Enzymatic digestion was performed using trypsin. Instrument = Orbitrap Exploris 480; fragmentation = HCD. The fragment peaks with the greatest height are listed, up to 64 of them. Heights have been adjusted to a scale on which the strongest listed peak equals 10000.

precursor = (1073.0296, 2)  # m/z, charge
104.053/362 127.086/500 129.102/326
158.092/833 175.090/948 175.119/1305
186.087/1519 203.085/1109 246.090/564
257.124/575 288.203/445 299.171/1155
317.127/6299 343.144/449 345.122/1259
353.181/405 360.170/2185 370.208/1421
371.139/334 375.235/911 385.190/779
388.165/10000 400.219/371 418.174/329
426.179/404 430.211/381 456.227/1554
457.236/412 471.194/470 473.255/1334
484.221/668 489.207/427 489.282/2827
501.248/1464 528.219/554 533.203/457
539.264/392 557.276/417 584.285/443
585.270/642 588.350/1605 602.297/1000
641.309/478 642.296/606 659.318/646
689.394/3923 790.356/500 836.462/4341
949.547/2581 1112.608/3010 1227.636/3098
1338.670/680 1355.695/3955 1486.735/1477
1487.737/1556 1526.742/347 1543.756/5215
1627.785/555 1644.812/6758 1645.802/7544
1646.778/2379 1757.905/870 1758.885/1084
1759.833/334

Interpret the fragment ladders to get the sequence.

Precursor m/z 1073.0296, charge 2+, neutral mass 2144.045 Da.

In the y series, reading runs from the C-terminus and begins at water plus a proton (19.018):
y1 175.119: +156.101 = R
y2 288.203: +113.084 = L/I
y3 375.235: +87.032 = S
y4 489.282: +114.047 = N
y5 588.350: +99.068 = V
y6 689.394: +101.044 = T
y7 836.462: +147.068 = F
y8 949.547: +113.085 = L/I
y9 1112.608: +163.061 = Y
y10 1227.636: +115.028 = D
y11 1355.695: +128.059 = Q
y12 1486.735: +131.040 = M
y13 1543.756: +57.021 = G
y14 1644.812: +101.056 = T
Mass difference, last y ion to MH+: 500.24 = a gap, not read here

b ions read from the N-terminal end; the starting point is a proton (1.007):
b2 203.085: +202.078 = a gap that may be A + M, or C + V, or D + S, or T + T (this step gives no order)
b3 317.127: +114.042 = N
b4 388.165: +71.038 = A
b5 501.248: +113.083 = L/I
b6 602.297: +101.049 = T
b7 659.318: +57.021 = G
b8 790.356: +131.038 = M

The steps fix [gap 202.078]NALTGMQDYLFTVNSLR, where a mass stands for residues that they leave open. Mass does not tell L from I, so L stands for either.

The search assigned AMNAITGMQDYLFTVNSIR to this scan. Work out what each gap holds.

AM weighs 202.078, for the gap of 202.078.
Whole peptide: calculated 2144.039 Da, measured 2144.045.

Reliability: near certain, 99%
Peak identities:
388.165	b4
1645.802	y14 M+1
1644.812	y14
317.127	b3
1543.756	y13
836.462	y7
1355.695	y11
689.394	y6
1227.636	y10
1112.608	y9
489.282	y4
949.547	y8
360.170	a4
588.350	y5
1487.737	y12 M+1
186.087	internal-NA
1486.735	y12
501.248	b5
473.255	a5
175.119	y1
299.171	internal-NAI
203.085	b2
602.297	b6
175.090	a2
375.235	y3
158.092	y1-NH3
1338.670	y11-NH3
484.221	b5-NH3
659.318	b7
585.270	b6-NH3
642.296	b7-NH3
246.090	internal-MN
1627.785	y14-NH3
790.356	b8
641.309	b7-H2O
288.203	y2
584.285	b6-H2O
430.211	internal-MNAI
400.219	internal-NAIT
104.053	M immonium
1526.742	y13-NH3
371.139	b4-NH3
418.174	internal-TGMQ